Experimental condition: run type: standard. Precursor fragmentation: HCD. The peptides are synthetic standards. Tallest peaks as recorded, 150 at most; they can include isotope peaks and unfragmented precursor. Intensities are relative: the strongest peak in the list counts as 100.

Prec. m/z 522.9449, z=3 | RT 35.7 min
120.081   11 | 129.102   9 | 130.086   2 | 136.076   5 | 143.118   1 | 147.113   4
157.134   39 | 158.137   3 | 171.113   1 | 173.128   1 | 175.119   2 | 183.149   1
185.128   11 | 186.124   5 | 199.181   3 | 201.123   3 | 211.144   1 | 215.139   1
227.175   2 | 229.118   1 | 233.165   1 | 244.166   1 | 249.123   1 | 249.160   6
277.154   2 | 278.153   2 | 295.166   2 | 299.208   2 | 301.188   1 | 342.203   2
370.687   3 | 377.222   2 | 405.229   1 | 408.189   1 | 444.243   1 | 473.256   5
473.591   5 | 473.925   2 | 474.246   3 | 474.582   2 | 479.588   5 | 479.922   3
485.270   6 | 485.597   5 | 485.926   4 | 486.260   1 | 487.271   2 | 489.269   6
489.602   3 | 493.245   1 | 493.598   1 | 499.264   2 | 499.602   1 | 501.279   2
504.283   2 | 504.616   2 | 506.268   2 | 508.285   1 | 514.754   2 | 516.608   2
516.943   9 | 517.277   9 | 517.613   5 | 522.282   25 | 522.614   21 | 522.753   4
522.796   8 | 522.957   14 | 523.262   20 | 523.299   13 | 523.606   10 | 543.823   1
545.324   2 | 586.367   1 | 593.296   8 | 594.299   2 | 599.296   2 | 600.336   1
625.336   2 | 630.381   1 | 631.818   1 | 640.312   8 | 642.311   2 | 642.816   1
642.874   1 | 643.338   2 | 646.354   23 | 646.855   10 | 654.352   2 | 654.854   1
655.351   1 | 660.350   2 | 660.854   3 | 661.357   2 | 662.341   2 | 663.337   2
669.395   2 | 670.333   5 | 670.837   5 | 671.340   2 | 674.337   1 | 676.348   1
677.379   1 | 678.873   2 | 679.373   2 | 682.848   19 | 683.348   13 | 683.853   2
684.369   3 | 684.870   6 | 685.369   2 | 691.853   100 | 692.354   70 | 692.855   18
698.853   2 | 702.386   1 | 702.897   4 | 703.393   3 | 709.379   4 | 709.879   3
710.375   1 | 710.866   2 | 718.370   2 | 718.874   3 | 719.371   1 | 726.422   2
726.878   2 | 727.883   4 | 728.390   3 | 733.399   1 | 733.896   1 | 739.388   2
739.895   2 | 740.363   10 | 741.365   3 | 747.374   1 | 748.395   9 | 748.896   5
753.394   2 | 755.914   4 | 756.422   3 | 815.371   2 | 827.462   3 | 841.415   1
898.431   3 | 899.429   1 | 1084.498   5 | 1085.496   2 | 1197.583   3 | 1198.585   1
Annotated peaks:
691.853: y13++
692.354: y13++ isotope
157.134: a2
682.848: y13-H2O++
692.855: y13++ 2nd isotope
683.348: y13-H2O++ isotope
120.081: immonium F
185.128: b2
740.363: y6
516.943: p-H2O+++
129.102: y1-H2O
748.395: y14++
517.277: p-H2O+++ isotope
593.296: y5
186.124: GK internal
1084.498: y10
748.896: y14++ isotope
517.613: p-H2O+++ 2nd isotope
147.113: y1
1197.583: y11
898.431: y8
741.365: y6 isotope
370.687: y6++
201.123: EV-CO internal
158.137: a2 isotope
827.462: b9
594.299: y5 isotope
683.853: y13-H2O++ 2nd isotope
299.208: IGK internal
278.153: y2
710.866: b14++
739.388: y14-H2O++
1085.496: y10 isotope
506.268: y4
669.395: b7
377.222: y3
499.264: y14+++
739.895: y14-H2O++ isotope
130.086: y1-NH3
599.296: y11++
233.165: b5-H2O++
143.118: IG-CO internal
1198.585: y11 isotope
249.123: TF internal
229.118: EV internal
171.113: IG internal
841.415: y7
405.229: b9-H2O++
499.602: y14+++ isotope
899.429: y8 isotope
Best hit: AIGKIGEGTFSEVMK (99%)
PTMs: none | Elemental formula: C69H115N17O22S | Bonds covered: 12 of 14 | Residues the ladder does not order: G3-K4, G6-E7